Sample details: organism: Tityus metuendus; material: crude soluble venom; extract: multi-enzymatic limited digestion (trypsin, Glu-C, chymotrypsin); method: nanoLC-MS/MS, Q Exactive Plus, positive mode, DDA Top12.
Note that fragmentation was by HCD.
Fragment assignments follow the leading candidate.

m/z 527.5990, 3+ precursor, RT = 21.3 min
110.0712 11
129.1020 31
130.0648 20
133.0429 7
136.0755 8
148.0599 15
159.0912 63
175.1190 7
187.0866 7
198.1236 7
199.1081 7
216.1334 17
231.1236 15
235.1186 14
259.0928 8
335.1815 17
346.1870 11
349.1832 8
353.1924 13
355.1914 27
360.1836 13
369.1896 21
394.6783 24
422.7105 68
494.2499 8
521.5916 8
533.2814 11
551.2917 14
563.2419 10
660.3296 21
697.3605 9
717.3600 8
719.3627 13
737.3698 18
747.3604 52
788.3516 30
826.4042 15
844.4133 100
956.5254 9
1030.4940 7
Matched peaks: 148.0599 y1, 660.3296 y5, 747.3604 y6, 844.4133 y7, 422.7105 y7(2+), 1030.4940 y8, 216.1334 b2, 353.1924 b3, 551.2917 b5, 737.3698 b6, 369.1896 b6(2+), 717.3600 b12(2+), 259.0928 y2-H2O, 826.4042 y7-H2O, 198.1236 b2-H2O, 199.1081 b2-NH3, 335.1815 b3-H2O, 533.2814 b5-H2O, 719.3627 b6-H2O, 360.1836 b6-H2O(2+), 521.5916 prec-H2O(3+), 235.1186 int HP, 697.3605 int PSNRIE, 110.0712 imm(H), 159.0912 imm(W)
Best hit: SKHPTWPSNRIEE, very high, 99%
Precursor error: +0.5 ppm; Share of listed intensity explained: 71%; Bonds covered: 7 of 12; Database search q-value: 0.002; Precursor neutral mass: 1579.775 Da; Order not shown by the fragments: S1-K2, P4-T5, N9-E12